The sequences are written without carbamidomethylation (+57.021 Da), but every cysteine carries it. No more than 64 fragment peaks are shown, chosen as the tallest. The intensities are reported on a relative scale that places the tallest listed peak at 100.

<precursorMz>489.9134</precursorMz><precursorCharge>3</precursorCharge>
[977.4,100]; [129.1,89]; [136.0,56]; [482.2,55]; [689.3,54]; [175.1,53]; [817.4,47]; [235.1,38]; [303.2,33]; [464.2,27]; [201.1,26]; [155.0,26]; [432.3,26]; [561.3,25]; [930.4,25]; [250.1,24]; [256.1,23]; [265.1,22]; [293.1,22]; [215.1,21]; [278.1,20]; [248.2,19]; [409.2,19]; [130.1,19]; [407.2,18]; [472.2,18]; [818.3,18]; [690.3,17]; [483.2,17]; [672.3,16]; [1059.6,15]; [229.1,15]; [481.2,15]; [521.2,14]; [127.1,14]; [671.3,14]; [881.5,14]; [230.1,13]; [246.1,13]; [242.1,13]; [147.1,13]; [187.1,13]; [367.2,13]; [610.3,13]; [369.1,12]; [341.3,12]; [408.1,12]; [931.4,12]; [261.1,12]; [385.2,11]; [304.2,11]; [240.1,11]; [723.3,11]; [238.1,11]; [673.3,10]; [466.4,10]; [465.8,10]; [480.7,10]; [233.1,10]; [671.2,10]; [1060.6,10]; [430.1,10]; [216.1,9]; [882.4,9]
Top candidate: MNYEIKQEEKR (very high)
Formula: C62H102N18O21S; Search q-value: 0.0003; Order taken from the database: M1-N2
Interpreted peaks: 136.0 Imm-Y | 175.1 y1 | 246.1 b2 | 303.2 y2 | 409.2 b3 or y6++ | 432.3 y3 | 465.8 y7++ | 521.2 b4-NH3 | 561.3 y4 | 672.3 y5-NH3 | 689.3 y5 | 690.3 y5 iso1 | 817.4 y6 | 818.3 y6 iso1 | 930.4 y7 | 931.4 y7 iso1 | 1059.6 y8 | 1060.6 y8 iso1

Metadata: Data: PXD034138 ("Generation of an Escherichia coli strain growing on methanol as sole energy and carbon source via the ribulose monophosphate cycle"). This sample is of Escherichia coli origin. Sample conditions: material: cells. Enzymatic digestion was performed using trypsin. MS used: Orbitrap Fusion Lumos. Fragment m/z values are accurate only to about 0.5.